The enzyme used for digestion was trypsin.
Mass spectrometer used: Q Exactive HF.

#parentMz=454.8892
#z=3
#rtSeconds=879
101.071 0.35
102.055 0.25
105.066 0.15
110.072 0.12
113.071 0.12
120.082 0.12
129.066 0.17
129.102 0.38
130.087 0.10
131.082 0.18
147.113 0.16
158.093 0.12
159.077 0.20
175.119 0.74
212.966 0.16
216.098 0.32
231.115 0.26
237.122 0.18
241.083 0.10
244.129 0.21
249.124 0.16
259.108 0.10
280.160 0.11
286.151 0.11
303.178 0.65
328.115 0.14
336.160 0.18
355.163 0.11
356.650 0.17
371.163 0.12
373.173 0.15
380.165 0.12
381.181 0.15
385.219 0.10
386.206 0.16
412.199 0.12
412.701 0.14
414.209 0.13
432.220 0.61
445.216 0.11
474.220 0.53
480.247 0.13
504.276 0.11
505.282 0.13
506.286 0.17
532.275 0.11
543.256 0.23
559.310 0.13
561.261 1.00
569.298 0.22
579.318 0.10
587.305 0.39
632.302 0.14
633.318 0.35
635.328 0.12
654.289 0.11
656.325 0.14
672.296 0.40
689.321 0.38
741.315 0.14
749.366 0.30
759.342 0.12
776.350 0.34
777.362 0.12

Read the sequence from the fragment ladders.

A precursor at m/z 454.8892 with charge 3+ means a neutral mass of 1361.646 Da.

y ladder as read from the C-terminus, with water plus a proton (19.018) as the base:
y1 175.119: +156.101 = R
y2 303.178: +128.059 = Q
y3 432.220: +129.042 = E
y4 561.261: +129.041 = E
y5 689.321: +128.060 = Q
y6 776.350: +87.029 = S
Interval from the last y ion to the full peptide (MH+): 586.30 = a gap, left open

b-ion ladder, read starting at the N-terminus, from a single proton (1.007):
b2 244.129: +243.122 = a gap consistent with D + K, or R + S
b3 373.173: +129.044 = E
b4 474.220: +101.047 = T
b5 587.305: +113.085 = L/I

Together the steps give {243.122}ETLSQEEQR, with each open stretch written as its mass. Each L may be isoleucine.

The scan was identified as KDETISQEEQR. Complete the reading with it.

Gap 243.122 -> KD (243.122)
Whole peptide: calculated 1361.642 Da, measured 1361.646.

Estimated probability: 99%
Assignments: y4 (561.261); y1 (175.119); y2 (303.178); y3 (432.220); b4 (474.220); y5-NH3 (672.296); b5 (587.305); y5 (689.321); immonium Q (101.071); y6 (776.350); internal-SQ (216.098); immonium E (102.055); y4-H2O (543.256); b5-H2O (569.298); b2 (244.129); y5-H2O++ (336.160); b3 (373.173); b6-H2O (656.325); y3-H2O (414.209); a5 (559.310); y6-NH3++ (380.165); y1-NH3 (158.093); y2-NH3 (286.151); y7++ (445.216); b3-H2O (355.163)